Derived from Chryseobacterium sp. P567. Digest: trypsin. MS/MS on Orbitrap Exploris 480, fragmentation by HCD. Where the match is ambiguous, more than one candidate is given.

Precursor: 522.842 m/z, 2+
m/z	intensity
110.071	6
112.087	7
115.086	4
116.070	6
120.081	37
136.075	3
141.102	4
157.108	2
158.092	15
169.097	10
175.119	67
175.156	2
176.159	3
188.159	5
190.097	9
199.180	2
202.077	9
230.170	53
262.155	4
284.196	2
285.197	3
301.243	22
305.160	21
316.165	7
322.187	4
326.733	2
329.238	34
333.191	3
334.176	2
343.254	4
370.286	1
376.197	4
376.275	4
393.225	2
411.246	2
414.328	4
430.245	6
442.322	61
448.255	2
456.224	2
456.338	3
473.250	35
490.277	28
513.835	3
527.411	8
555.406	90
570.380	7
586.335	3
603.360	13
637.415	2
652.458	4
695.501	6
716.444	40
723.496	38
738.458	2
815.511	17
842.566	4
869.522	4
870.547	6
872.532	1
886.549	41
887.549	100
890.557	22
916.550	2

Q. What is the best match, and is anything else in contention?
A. {"[TMT6plex]-VLIPAFR": "99%"}

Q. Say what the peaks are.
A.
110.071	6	n/a
112.087	7	imm R-NH3
115.086	4	n/a
116.070	6	n/a
120.081	37	imm F
136.075	3	n/a
141.102	4	internal-PA-CO
157.108	2	y1-H2O
158.092	15	y1-NH3
169.097	10	internal-PA
175.119	67	y1
175.156	2	n/a
176.159	3	n/a
188.159	5	n/a
190.097	9	n/a
199.180	2	n/a
202.077	9	n/a
230.170	53	whole tag
262.155	4	n/a
284.196	2	n/a
285.197	3	n/a
301.243	22	a1
305.160	21	y2-NH3
316.165	7	internal-PAF
322.187	4	y2
326.733	2	n/a
329.238	34	b1
333.191	3	n/a
334.176	2	n/a
343.254	4	n/a
370.286	1	n/a
376.197	4	y3-NH3
376.275	4	n/a
393.225	2	y3
411.246	2	n/a
414.328	4	a2
430.245	6	n/a
442.322	61	b2
448.255	2	n/a
456.224	2	n/a
456.338	3	n/a
473.250	35	y4-NH3
490.277	28	y4
513.835	3	precursor-H2O 2+
527.411	8	a3
555.406	90	b3
570.380	7	n/a
586.335	3	y5-NH3
603.360	13	y5
637.415	2	n/a
652.458	4	b4
695.501	6	a5
716.444	40	y6
723.496	38	b5
738.458	2	n/a
815.511	17	n/a
842.566	4	n/a
869.522	4	n/a
870.547	6	n/a
872.532	1	n/a
886.549	41	n/a
887.549	100	n/a
890.557	22	n/a
916.550	2	n/a

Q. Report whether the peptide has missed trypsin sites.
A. None present.

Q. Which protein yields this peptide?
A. Cell surface protein SprA (AOB46_17570, A0A0N0ZT27, Chryseobacterium indologenes), residues 2075 to 2081 (other genes whose proteins hold it: 1).